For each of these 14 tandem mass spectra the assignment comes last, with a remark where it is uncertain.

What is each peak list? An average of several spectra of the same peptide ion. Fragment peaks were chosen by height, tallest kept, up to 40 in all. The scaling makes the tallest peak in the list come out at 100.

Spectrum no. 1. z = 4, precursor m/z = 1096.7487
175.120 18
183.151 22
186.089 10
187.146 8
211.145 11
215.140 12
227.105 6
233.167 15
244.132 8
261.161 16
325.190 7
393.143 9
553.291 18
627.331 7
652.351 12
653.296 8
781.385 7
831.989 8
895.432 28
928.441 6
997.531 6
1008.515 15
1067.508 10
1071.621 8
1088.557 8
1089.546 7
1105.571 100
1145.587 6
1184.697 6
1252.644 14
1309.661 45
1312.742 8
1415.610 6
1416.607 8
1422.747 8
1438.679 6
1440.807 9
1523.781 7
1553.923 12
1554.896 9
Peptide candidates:
#1 LFYN(deam)DFQADDADLSDYTN(deam)KSYGTDVTLGFPINEYNSLR 0.90
Share of listed intensity explained: 72%
Backbone bonds with an ion: 11 of 37
Protein: Outer membrane protein assembly factor BamA (bamA, P0A940)
Taxon: Escherichia coli
Ion assignments:
- y(9), 1105.57
- y(11), 1309.66
- y(7), 895.43
- int. PI-CO, 183.15
- y(1), 175.12
- y(9)^2, 553.29
- b(2), 261.16
- a(2), 233.17
- y(8), 1008.52
- y(10), 1252.64
- int. TL, 215.14
- y(5), 652.35
- int. PI, 211.15
- int. TL-CO, 187.15
- y(9)-NH3, 1088.56
- y(12), 1422.75
- int. N(deam)K, 244.13
- y(6), 781.39
- y(9)-NH3 M+1, 1089.55
- y(13), 1523.78
- int. PIN, 325.19

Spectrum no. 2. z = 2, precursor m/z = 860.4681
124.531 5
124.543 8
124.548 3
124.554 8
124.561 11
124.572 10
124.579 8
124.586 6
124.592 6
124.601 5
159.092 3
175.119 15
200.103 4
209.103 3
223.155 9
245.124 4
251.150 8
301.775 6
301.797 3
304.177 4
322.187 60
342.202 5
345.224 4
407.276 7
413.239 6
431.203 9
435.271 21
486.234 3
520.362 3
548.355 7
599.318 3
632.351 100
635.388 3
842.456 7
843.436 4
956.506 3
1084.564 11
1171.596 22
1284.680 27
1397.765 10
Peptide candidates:
#1 LAHILSGAN(deam)VNFHGLR 0.65
#2 LAHILSGANVN(deam)FHGLR 0.20
The peaks do not settle the modification site.
Protein: L-threonine dehydratase biosynthetic IlvA (ilvA, P04968)
Taxon: Escherichia coli
Ion assignments (first sequence):
- b(3), 322.19
- b(4), 435.27
- y(1), 175.12
- y(7), 842.46
- b(5), 548.36
- a(4), 407.28
- y(3), 345.22
- b(3)-H2O, 304.18
- a(5), 520.36
- b(6), 635.39

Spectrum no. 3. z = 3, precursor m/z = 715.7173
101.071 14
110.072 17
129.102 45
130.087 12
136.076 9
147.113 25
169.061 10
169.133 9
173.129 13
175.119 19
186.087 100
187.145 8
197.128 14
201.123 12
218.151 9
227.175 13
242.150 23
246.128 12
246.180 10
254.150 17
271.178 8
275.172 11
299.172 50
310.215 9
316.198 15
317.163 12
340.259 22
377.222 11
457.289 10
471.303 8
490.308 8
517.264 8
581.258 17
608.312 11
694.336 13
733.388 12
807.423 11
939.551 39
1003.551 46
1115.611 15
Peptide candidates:
#1 LAEN(deam)LRKGM(ox)PIATPVFDGAK 0.90
Share of listed intensity explained: 19%
Backbone bonds with an ion: 5 of 19
Protein: DNA-directed RNA polymerase subunit beta (rpoB, P0A8V2)
Taxon: Escherichia coli
Ion assignments:
- y(1)-H2O, 129.10
- y(1), 147.11
- y(11), 1115.61
- y(7), 733.39
- y(2)-NH3, 201.12
- y(1)-NH3, 130.09
- y(3), 275.17
- y(2), 218.15

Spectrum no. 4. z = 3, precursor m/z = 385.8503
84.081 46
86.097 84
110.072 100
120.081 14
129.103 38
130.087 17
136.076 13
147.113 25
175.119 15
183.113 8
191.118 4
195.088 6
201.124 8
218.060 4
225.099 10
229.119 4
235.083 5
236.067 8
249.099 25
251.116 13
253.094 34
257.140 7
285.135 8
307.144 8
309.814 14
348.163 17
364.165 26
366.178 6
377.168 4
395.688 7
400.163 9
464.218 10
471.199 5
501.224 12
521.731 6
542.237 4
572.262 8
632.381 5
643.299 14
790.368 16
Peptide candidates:
#1 LDHFAAHGC(cam)K 0.99
Share of listed intensity explained: 84%
Backbone bonds with an ion: 9 of 9
Protein: Uronate isomerase (uxaC, P0A8G3)
Taxon: Escherichia coli
Ion assignments:
- imm(H), 110.07
- imm(L/I), 86.10
- imm(K-NH3), 84.08
- y(1)-H2O, 129.10
- int. DH, 253.09
- y(3), 364.17
- y(1), 147.11
- y(1)-NH3, 130.09
- y(7), 790.37
- y(6), 643.30
- imm(F), 120.08
- y(8)^3, 309.81
- y(4)^2, 251.12
- y(4), 501.22
- int. DH-CO, 225.10
- y(8)^2, 464.22
- int. DHF, 400.16
- a(2), 201.12
- y(5), 572.26
- y(2), 307.14
- int. HF, 285.14
- int. HF-CO, 257.14
- y(7)^2, 395.69
- b(3), 366.18
- y(9)^2, 521.73
- int. HG, 195.09
- int. DHFA, 471.20
- b(2), 229.12
- int. GC(cam), 218.06

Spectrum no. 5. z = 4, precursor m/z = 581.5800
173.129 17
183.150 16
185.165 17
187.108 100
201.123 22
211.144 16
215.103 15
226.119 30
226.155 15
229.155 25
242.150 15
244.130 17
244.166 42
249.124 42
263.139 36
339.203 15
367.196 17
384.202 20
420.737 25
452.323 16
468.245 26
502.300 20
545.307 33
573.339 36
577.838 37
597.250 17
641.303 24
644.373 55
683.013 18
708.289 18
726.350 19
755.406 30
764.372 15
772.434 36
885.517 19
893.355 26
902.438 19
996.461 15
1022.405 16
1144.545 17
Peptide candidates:
#1 KPLIISGTNAGSAEVIQAAANVAK 0.90
Share of listed intensity explained: 25%
Backbone bonds with an ion: 7 of 23
Ion assignments:
- y(7), 644.37
- y(8), 772.43
- y(6), 573.34
- y(8)-NH3, 755.41
- y(2)-NH3, 201.12
- y(5), 502.30
- y(9), 885.52
- b(4), 452.32
- b(2), 226.16

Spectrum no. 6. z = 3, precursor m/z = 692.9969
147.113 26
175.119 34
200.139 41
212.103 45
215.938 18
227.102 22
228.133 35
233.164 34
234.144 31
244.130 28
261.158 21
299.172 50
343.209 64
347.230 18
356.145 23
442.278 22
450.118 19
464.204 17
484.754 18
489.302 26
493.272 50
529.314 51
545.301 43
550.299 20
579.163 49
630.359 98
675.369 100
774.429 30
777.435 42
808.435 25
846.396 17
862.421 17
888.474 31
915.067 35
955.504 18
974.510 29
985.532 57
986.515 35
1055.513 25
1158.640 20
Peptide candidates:
#1 LFETSEN(deam)SLDYFTSVPAR 0.90
Share of listed intensity explained: 28%
Backbone bonds with an ion: 8 of 17
Ion assignments:
- y(6), 630.36
- y(3), 343.21
- y(5), 529.31
- y(7), 777.44
- a(2), 233.16
- y(1), 175.12
- y(9), 1055.51
- y(4), 442.28
- b(2), 261.16

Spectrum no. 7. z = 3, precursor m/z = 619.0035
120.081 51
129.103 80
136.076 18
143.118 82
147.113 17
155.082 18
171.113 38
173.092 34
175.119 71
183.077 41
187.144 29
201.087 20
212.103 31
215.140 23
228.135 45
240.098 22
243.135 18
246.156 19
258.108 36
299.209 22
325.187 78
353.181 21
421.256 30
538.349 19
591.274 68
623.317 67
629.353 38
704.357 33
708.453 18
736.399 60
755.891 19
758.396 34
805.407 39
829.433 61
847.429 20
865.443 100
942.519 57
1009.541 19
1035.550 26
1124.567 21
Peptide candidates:
#1 LKPWEPLSVTLSEEAR 0.90
Share of listed intensity explained: 15%
Backbone bonds with an ion: 5 of 15
Ion assignments:
- y(1), 175.12
- y(5), 591.27
- y(7), 805.41
- y(6), 704.36
- y(2), 246.16

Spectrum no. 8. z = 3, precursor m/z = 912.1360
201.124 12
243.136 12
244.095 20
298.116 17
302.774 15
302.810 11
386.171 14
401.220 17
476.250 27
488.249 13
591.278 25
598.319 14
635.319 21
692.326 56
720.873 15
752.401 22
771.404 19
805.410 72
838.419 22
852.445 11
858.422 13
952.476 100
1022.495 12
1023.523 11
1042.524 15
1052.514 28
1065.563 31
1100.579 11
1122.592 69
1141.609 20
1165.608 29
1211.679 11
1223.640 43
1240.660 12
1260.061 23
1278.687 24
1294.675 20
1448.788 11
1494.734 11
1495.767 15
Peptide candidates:
#1 LKWDEVGVDVVAEATGLFLTDETAR 0.99
Share of listed intensity explained: 60%
Backbone bonds with an ion: 13 of 24
Protein: Glyceraldehyde-3-phosphate dehydrogenase A (gapA, P0A9B2)
Taxon: Escherichia coli
Ion assignments:
- y(8), 952.48
- y(7), 805.41
- y(10), 1122.59
- y(6), 692.33
- y(11), 1223.64
- y(9), 1065.56
- y(4), 476.25
- y(5), 591.28
- y(16)-NH3^2, 838.42
- b(10), 1141.61
- y(12), 1294.68
- b(6), 771.40
- b(13)^2, 720.87
- b(9), 1042.52
- b(11), 1240.66
- y(14), 1494.73
- y(20)-NH3^2, 1023.52

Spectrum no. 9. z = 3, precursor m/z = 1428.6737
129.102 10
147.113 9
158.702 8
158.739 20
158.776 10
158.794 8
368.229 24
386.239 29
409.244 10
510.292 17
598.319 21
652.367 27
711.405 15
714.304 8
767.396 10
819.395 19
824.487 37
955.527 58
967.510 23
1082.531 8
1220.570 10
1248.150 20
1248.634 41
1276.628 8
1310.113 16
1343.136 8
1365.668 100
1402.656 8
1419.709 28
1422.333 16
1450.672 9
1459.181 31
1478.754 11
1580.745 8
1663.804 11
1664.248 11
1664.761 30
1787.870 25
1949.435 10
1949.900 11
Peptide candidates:
#1 KGVTPDIIMPTGN(deam)EETETGEKFEDN(deam)ALPWDSIDAATYVK 0.90
Share of listed intensity explained: 54%
Backbone bonds with an ion: 14 of 38
Protein: Tail-specific protease (prc, P23865)
Taxon: Escherichia coli
Ion assignments:
- y(12), 1365.67
- b(9), 955.53
- b(8), 824.49
- b(4), 386.24
- y(6), 652.37
- b(4)-H2O, 368.23
- y(9), 967.51
- b(6), 598.32
- y(4), 510.29
- b(7), 711.41
- y(13), 1478.75
- y(35)^2, 1949.90
- y(1)-H2O, 129.10
- y(7), 767.40
- y(3), 409.24
- y(1), 147.11
- y(10), 1082.53
- int. PWDSID, 714.30

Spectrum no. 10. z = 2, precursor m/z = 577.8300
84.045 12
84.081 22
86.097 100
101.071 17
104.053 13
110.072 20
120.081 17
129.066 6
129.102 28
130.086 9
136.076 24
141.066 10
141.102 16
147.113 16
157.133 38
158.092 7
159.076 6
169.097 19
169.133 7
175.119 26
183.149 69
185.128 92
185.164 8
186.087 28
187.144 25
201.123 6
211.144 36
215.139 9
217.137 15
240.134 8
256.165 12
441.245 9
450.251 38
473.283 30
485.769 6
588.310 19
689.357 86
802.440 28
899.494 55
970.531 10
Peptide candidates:
#1 LAAPITDAQVR 0.99
Share of listed intensity explained: 77%
Backbone bonds with an ion: 7 of 10
Protein: Uncharacterized protein YicN (yicN, P0ADL3)
Taxon: Escherichia coli
Ion assignments:
- imm(L/I), 86.10
- b(2), 185.13
- y(6), 689.36
- int. PI-CO, 183.15
- y(8), 899.49
- y(8)^2, 450.25
- a(2), 157.13
- int. PI, 211.14
- y(4), 473.28
- y(7), 802.44
- y(1), 175.12
- int. IT-CO, 187.14
- int. AP, 169.10
- y(5), 588.31
- imm(Q), 101.07
- int. AP-CO, 141.10
- imm(Q-NH3), 84.05
- b(3), 256.17
- y(9), 970.53
- int. IT, 215.14
- y(8)-H2O^2, 441.25
- int. AAP, 240.13
- y(1)-NH3, 158.09
- y(9)^2, 485.77

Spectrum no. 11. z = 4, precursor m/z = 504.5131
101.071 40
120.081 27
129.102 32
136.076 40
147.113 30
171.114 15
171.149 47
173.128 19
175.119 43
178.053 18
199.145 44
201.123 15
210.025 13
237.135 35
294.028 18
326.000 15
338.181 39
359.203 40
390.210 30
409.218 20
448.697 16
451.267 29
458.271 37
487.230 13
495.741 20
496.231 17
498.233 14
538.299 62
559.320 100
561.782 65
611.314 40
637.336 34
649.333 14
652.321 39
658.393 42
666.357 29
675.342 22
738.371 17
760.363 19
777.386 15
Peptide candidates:
#1 LGEATHREDLVQQSLYR 0.99
Share of listed intensity explained: 38%
Backbone bonds with an ion: 8 of 16
Protein: Cellulose synthase operon protein C (bcsC, P37650)
Taxon: Escherichia coli
Ion assignments:
- b(10)^2, 561.78
- y(4), 538.30
- y(1), 175.12
- imm(Y), 136.08
- imm(Q), 101.07
- b(11)^2, 611.31
- y(2), 338.18
- y(5), 666.36
- y(3), 451.27
- b(12)^2, 675.34
- b(9)-H2O^2, 496.23
- b(2), 171.11
- y(6)-NH3, 777.39
- y(5)-NH3, 649.33

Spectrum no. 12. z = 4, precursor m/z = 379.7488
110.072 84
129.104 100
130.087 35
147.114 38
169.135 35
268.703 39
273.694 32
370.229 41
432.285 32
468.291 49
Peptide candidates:
#1 KKPKVPVHAVLTAK 0.90
Share of listed intensity explained: 78%
Backbone bonds with an ion: 5 of 13
Ion assignments:
- b(2)^2, 129.10
- imm(H), 110.07
- y(9)^2, 468.29
- y(7)^2, 370.23
- y(1), 147.11
- y(1)-NH3, 130.09
- y(4), 432.29

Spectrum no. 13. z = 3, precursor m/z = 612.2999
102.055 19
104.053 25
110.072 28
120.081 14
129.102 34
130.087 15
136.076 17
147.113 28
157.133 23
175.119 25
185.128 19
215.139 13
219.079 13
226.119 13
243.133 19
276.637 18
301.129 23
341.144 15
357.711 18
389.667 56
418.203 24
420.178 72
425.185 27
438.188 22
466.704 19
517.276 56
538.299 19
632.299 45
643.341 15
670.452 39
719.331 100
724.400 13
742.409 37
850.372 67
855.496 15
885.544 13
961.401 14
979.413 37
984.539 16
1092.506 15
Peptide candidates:
#1 LADKQ(deam)SVLEMSDVNER 0.99
Share of listed intensity explained: 47%
Backbone bonds with an ion: 9 of 15
Protein: Lon protease (lon, P0A9M0)
Taxon: Escherichia coli
Ion assignments:
- y(6), 719.33
- y(7), 850.37
- y(4), 517.28
- y(5), 632.30
- y(8), 979.41
- y(1), 175.12
- imm(M), 104.05
- y(3), 418.20
- a(2), 157.13
- b(2), 185.13
- int. LE, 243.13
- imm(E), 102.06
- y(9), 1092.51
- y(8)-H2O, 961.40
- int. LE-CO, 215.14
- int. MS, 219.08

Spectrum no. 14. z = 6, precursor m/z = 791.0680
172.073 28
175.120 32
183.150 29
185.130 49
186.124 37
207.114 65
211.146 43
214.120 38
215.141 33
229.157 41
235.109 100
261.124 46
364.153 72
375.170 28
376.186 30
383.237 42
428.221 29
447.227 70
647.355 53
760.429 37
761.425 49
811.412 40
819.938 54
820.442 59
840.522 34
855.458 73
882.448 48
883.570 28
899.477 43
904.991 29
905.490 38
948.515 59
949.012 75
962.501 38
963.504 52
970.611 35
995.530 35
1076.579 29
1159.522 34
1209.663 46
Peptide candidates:
#1 LADWDVIWVM(ox)QDGQIIEQGRYAELSVAGGPFATLLAHRQEEI 0.60
Ion assignments:
- y(18)^2 M+1, 949.01
- y(16)^2, 855.46
- int. YAE, 364.15
- y(15)^2 M+1, 820.44
- y(18)^2, 948.52
- y(15)^2, 819.94
- b(2), 185.13
- y(7), 882.45
- y(10), 1209.66
- y(6), 811.41
- y(17)^2 M+1, 905.49
- y(8), 995.53
- int. IEQG, 428.22
- y(17)^2, 904.99
- int. VM(ox)Q, 375.17

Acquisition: The sample derives from Escherichia coli. The experiment used HCD for fragmentation.